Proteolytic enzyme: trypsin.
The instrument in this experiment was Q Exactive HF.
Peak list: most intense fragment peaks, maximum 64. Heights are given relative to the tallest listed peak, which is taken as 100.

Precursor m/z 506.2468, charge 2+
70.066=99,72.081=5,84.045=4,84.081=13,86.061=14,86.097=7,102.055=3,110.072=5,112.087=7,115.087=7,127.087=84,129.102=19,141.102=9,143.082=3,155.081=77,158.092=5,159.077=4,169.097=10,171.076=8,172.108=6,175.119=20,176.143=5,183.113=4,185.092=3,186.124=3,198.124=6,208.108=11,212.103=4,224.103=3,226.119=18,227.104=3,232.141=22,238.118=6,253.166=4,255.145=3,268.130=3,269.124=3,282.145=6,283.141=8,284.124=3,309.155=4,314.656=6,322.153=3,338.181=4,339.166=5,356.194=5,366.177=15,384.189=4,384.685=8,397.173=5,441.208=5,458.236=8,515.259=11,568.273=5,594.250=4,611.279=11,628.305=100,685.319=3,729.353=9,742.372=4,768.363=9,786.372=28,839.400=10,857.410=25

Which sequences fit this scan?
GPAGTP[+15.9949]GPEGR (highly likely)

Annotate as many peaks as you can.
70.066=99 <immonium P>,72.081=5 <unknown>,84.045=4 <immonium E-H2O>,84.081=13 <unknown>,86.061=14 <unknown>,86.097=7 <unknown>,102.055=3 <immonium E>,110.072=5 <unknown>,112.087=7 <immonium R-NH3>,115.087=7 <unknown>,127.087=84 <a2>,129.102=19 <unknown>,141.102=9 <int PA-CO>,143.082=3 <int P[+15.9949]G-CO>,155.081=77 <b2>,158.092=5 <y1-NH3>,159.077=4 <int GT>,169.097=10 <int PA>,171.076=8 <int P[+15.9949]G>,172.108=6 <unknown>,175.119=20 <y1>,176.143=5 <unknown>,183.113=4 <unknown>,185.092=3 <unknown>,186.124=3 <unknown>,198.124=6 <a3>,208.108=11 <b3-H2O>,212.103=4 <unknown>,224.103=3 <unknown>,226.119=18 <b3>,227.104=3 <int PE>,232.141=22 <y2>,238.118=6 <unknown>,253.166=4 <unknown>,255.145=3 <a4>,268.130=3 <int P[+15.9949]GP>,269.124=3 <unknown>,282.145=6 <unknown>,283.141=8 <b4>,284.124=3 <int GPE>,309.155=4 <unknown>,314.656=6 <y6^2+>,322.153=3 <unknown>,338.181=4 <unknown>,339.166=5 <unknown>,356.194=5 <a5>,366.177=15 <b5-H2O>,384.189=4 <b5>,384.685=8 <y8-H2O^2+>,397.173=5 <int P[+15.9949]GPE>,441.208=5 <y4-NH3>,458.236=8 <y4>,515.259=11 <y5>,568.273=5 <unknown>,594.250=4 <unknown>,611.279=11 <y6-NH3>,628.305=100 <y6>,685.319=3 <unknown>,729.353=9 <y7>,742.372=4 <unknown>,768.363=9 <y8-H2O>,786.372=28 <y8>,839.400=10 <y9-H2O>,857.410=25 <y9>

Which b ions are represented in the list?
b2, b3, b4 and b5.

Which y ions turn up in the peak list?
y1, y2, y4, y5, y6, y7, y8 and y9.

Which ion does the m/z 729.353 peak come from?
m/z 729.353 = y7; the last 7 residues (TPGPEGR), charge 1+.

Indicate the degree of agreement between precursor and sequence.
The theoretical value, m/z 506.2463, yields a relative error of +0.9 ppm.